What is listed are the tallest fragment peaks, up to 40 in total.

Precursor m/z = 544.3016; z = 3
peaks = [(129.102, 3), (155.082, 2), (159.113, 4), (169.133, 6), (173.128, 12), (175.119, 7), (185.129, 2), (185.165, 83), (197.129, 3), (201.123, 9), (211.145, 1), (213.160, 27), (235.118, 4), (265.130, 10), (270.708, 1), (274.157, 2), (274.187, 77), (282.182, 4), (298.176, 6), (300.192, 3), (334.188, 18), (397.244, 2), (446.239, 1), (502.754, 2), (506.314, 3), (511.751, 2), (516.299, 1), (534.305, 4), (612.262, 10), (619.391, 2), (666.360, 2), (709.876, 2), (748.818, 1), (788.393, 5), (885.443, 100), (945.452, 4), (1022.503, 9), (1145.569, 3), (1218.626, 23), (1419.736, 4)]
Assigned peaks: 155.082 internal-PG; 169.133 internal-PV-28; 173.128 internal-LS-28; 175.119 y1; 185.165 a2; 197.129 internal-PV; 201.123 internal-LS; 211.145 internal-LP; 213.160 b2; 235.118 internal-HP; 274.187 y2; 282.182 b3-18; 298.176 internal-SLP; 300.192 b3; 334.188 internal-PVH; 397.244 internal-SLPV; 446.239 y4; 502.754 y10-18^2; 511.751 y10^2; 666.360 y13^2; 709.876 y14^2; 788.393 y8; 885.443 y9; 1022.503 y10; 1218.626 y12
Putative IDs:
1. VLSLPVHPGVGEGDVR | 99%
Explained intensity: 88%; Bonds covered: 9 of 15; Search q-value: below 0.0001; Species: Nitrososphaera viennensis; Stretches of unproven order: V1-L2, P5-V6, G9-E12, G13-D14

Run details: Derived from Nitrososphaera viennensis EN76. The sample: strain: EN76; material: cells; treatment: copper limitation (TETA chelator); time: 13 days; extract: TRIzol protein extract. The proteins underwent trypsin digestion. Instrument of acquisition: Q Exactive Plus. Fragments with a clear isotope pattern were recalculated as singly charged ions.